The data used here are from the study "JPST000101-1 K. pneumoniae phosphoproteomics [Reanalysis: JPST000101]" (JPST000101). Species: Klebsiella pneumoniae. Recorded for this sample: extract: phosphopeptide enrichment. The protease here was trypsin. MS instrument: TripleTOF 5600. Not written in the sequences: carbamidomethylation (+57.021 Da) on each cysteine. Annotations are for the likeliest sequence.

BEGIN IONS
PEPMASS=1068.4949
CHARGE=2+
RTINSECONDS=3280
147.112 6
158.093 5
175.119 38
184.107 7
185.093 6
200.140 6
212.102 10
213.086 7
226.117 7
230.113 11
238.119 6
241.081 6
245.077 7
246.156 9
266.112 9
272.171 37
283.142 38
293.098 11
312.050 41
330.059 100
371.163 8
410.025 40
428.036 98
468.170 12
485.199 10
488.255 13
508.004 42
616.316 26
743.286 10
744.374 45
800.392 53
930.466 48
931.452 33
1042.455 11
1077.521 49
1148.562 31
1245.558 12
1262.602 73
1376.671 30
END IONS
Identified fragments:
* 1262.602 = y10
* 1077.521 = y8
* 744.374 = y6
* 283.142 = b3-H2O
* 175.119 = y1
* 1148.562 = y9
* 616.316 = y5
* 488.255 = y4
* 230.113 = b2
* 212.102 = b2-H2O
* 485.199 = b5-H2O
* 743.286 = b7-H2O
* 246.156 = y2
* 213.086 = b2-NH3
* 245.077 = int(DE)
* 158.093 = y1-NH3
Best candidate: QTASDEEINAFWQQNQAR
Est. probability: 99%
Mods: none
Monoisotopic mass: 2134.9668 Da
Share of listed intensity explained: 38%
Backbone bonds with an ion: 9 of 17
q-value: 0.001
Measured neutral mass: 2134.975 Da